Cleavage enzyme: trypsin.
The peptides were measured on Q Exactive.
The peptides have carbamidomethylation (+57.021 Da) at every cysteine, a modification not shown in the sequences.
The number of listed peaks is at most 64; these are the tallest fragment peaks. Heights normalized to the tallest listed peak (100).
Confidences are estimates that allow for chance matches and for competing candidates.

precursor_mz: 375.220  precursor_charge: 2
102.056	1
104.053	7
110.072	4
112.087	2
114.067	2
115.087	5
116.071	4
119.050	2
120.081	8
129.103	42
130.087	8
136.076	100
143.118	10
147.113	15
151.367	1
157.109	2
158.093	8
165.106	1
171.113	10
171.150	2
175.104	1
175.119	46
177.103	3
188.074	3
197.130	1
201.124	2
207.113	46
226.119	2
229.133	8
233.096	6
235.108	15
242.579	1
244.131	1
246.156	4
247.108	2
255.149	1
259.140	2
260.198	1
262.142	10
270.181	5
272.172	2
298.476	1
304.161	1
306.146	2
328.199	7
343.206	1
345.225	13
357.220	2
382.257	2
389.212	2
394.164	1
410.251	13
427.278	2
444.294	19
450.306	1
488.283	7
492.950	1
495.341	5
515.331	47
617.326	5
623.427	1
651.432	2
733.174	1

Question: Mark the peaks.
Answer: {"immonium R-NH3": 112.087, "immonium Y": 136.076, "internal AV-CO": 143.118, "y1-H2O": 157.109, "y1-NH3": 158.093, "internal AV": 171.113, "y1": 175.119, "a2": 207.113, "y2-NH3": 229.133, "b2": 235.108, "y2": 246.156, "internal AVV": 270.181, "b3": 306.146, "y3-NH3": 328.199, "y3": 345.225, "y4": 444.294, "y5": 515.331}

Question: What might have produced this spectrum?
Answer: AYAVVAR, confident

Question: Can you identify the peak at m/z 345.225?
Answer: The identity of the m/z 345.225 peak is y3: the last 3 residues (VAR), charge 1+.

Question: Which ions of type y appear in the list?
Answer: y1, y2, y3, y4 and y5.